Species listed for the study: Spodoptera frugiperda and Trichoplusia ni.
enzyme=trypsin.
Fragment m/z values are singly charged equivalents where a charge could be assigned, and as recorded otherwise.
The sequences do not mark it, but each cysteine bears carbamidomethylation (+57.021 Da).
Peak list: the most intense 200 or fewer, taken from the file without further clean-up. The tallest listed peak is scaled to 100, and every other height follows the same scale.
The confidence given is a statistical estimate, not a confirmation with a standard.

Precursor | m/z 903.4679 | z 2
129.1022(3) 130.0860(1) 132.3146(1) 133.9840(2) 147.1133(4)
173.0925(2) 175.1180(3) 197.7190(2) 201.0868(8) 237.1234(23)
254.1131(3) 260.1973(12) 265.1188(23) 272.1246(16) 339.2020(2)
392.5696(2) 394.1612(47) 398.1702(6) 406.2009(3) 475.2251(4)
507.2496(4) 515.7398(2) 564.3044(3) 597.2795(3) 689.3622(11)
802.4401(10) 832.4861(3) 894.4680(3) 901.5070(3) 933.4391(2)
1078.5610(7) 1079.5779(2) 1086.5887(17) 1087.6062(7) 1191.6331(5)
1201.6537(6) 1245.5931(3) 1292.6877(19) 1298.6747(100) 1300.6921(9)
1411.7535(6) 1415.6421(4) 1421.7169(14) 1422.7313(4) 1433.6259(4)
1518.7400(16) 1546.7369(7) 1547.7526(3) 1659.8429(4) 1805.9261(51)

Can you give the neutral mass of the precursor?
The neutral mass is 1804.921 Da, from (m/z − 1.00728) × 2.

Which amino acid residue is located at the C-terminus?
Lysine [K].

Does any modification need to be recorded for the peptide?
No, nothing to report.

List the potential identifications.
EAALETIMDRDSTILK
Est. probability: 99%

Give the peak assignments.
m/z 147.1133: y1
m/z 260.1973: y2
m/z 832.4861: y7
m/z 1078.5610: y9
m/z 1191.6331: y10
m/z 1292.6877: y11
m/z 1421.7169: y12
m/z 201.0868: b2
m/z 272.1246: b3
m/z 1245.5931: b11
m/z 1546.7369: b14
m/z 1659.8429: b15
m/z 129.1022: y1-H2O
m/z 130.0860: y1-NH3
m/z 254.1131: b3-H2O
m/z 597.2795: b6-H2O
m/z 1415.6421: b13-H2O
m/z 173.0925: a2
m/z 1518.7400: a14
m/z 894.4680: prec-H2O++
m/z 1805.9261: prec
m/z 475.2251: ETIM internal
m/z 1422.7313: y12 isotope
m/z 1547.7526: b14 isotope

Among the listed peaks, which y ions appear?
y1, y2, y7, y9, y10, y11 and y12.

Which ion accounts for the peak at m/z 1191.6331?
Identity of m/z 1191.6331: y10 - the last 10 residues (IMDRDSTILK), charge 1+.

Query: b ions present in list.
b2, b3, b11, b14 and b15.